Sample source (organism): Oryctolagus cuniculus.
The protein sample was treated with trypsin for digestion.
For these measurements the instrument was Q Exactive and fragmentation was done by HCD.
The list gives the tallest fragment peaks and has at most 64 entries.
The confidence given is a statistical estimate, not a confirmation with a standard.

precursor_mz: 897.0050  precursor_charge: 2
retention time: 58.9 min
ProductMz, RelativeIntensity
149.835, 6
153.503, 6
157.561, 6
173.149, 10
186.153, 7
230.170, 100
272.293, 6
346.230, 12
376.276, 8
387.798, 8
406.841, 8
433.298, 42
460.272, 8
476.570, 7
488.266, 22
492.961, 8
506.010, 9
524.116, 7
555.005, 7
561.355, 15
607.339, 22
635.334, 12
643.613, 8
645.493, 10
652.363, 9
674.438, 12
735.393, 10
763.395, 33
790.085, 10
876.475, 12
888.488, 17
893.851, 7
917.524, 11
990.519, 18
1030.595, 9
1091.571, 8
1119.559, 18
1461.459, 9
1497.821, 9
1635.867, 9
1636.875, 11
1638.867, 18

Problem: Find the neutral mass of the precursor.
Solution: It is 1791.995 Da, since (m/z − 1.00728) × 2 gives that value.

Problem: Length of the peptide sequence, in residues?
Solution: It contains 12 residues.

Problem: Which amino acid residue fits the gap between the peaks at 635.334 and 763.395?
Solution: Delta = 128.061; match: glutamine (Q) (residue mass 128.059).

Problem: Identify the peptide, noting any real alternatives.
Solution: (tmt)-GSNFQLNELQGK(tmt)
Est. probability: 99%

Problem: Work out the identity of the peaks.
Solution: cleaved tag at 230.170, a2 at 346.230, y1 at 376.276, y2 at 433.298, a3 at 460.272, b3 at 488.266, y3 at 561.355, a4 at 607.339, b4 at 635.334, y4 at 674.438, a5 at 735.393, b5 at 763.395, b6 at 876.475, precursor-NH3++ at 888.488, y6 at 917.524, b7 at 990.519, a8 at 1091.571, b8 at 1119.559